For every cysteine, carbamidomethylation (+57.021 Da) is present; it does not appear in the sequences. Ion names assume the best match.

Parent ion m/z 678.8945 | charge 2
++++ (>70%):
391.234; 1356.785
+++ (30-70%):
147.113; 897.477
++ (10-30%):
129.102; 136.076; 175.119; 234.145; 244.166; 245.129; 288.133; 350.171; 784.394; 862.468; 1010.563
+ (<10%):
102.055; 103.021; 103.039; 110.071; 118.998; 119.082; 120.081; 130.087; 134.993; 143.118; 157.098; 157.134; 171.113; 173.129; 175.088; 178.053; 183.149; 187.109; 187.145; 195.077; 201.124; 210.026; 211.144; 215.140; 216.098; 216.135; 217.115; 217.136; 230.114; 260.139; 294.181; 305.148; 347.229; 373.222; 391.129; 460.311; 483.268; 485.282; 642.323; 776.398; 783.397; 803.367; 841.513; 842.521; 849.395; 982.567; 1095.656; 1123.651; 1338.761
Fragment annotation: 102.055 (immonium E) | 129.102 (y1-H2O) | 130.087 (y1-NH3) | 147.113 (y1) | 216.135 (y2-H2O) | 217.115 (y2-NH3) | 234.145 (y2) | 347.229 (y3) | 460.311 (y4) | 642.323 (b5) | 784.394 (b7) | 897.477 (b8) | 982.567 (a9) | 1010.563 (b9) | 1095.656 (a10) | 1123.651 (b10) | 1356.785 (p)
Candidates:
- IRQEDAALLLSK, confident, 99%
Intensity explained: 46%
Bond coverage: 6 of 11
Taxon: Saccharomyces cerevisiae
Neutral mass: 1355.774 Da
Residues whose order the peaks leave open: I1-D5

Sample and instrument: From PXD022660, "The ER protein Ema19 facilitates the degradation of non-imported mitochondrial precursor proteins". The study covers Chlamydomonas reinhardtii and Saccharomyces cerevisiae. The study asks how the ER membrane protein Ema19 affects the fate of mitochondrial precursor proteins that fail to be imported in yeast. Yeast grown in full glucose medium, glass-bead lysis, GFP-Trap pull-down, on-bead trypsin digest, C18 stage tips; 30 cm C18 column, 90 min gradient, Q Exactive HF, data-dependent top15 HCD. Experimental condition: material: cell lysate; medium: full medium with 2% glucose; extract: GFP-Trap co-immunoprecipitation, on-bead tryptic digest. The protein sample was treated with trypsin for digestion. Instrument used: Q Exactive HF. The peak lists were processed by MaxQuant, which moves fragments of known charge to their 1+ m/z.